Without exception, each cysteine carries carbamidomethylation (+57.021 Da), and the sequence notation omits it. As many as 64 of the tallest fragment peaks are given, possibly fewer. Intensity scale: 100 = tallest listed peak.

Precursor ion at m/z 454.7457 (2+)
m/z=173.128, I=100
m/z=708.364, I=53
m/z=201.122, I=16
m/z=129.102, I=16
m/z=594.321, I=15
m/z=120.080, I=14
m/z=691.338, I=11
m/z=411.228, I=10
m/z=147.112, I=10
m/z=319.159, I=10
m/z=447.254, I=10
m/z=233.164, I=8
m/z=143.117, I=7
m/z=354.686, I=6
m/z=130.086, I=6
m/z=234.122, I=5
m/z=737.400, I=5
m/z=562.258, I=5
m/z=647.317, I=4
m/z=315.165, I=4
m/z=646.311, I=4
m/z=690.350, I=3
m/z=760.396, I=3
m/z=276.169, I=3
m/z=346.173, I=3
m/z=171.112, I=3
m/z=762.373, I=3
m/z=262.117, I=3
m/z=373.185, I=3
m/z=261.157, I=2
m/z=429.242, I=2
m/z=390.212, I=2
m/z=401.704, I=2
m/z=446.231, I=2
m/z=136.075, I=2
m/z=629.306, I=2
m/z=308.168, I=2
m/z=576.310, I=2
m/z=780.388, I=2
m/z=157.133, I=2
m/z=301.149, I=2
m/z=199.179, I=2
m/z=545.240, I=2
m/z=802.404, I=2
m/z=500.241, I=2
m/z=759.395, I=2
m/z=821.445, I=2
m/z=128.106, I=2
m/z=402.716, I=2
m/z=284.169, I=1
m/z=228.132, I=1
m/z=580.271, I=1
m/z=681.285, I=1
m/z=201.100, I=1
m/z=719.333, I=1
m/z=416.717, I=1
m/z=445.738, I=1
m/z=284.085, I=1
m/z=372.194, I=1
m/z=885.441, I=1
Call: SLNFKGDK (prob. 99%)
PTMs: none; Chemical formula: C40H65N11O13; Calculated monoisotopic mass: 907.4763 Da; Explained intensity: 80%; Species: Caenorhabditis elegans; Measured neutral mass: 907.477 Da; Order not shown by the fragments: G6-D7
Peaks accounted for: 173.128 [a2], 708.364 [y6], 201.122 [b2], 129.102 [y1-H2O], 594.321 [y5], 120.080 [imm F], 691.338 [y6-NH3], 411.228 [y7 2+], 147.112 [y1], 319.159 [y3], 447.254 [y4], 354.686 [y6 2+], 130.086 [y1-NH3], 234.122 [int. NF-CO], 315.165 [b3], 690.350 [y6-H2O], 276.169 [int. FK], 346.173 [y6-NH3 2+], 762.373 [b7], 262.117 [int. NF], 429.242 [y4-H2O], 390.212 [int. NFK], 446.231 [precursor-NH3 2+], 576.310 [y5-H2O], 301.149 [y3-H2O], 821.445 [y7], 402.716 [y7-NH3 2+], 228.132 [int. LN], 445.738 [precursor-H2O 2+]

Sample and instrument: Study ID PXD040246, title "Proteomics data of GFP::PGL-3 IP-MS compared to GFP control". Taxon: Caenorhabditis elegans. Experimental condition: material: embryos; treatment: heat stress (26 °C); extract: GFP-Trap immunoprecipitation. The digesting enzyme was trypsin. Measured on Orbitrap Exploris 480 (HCD).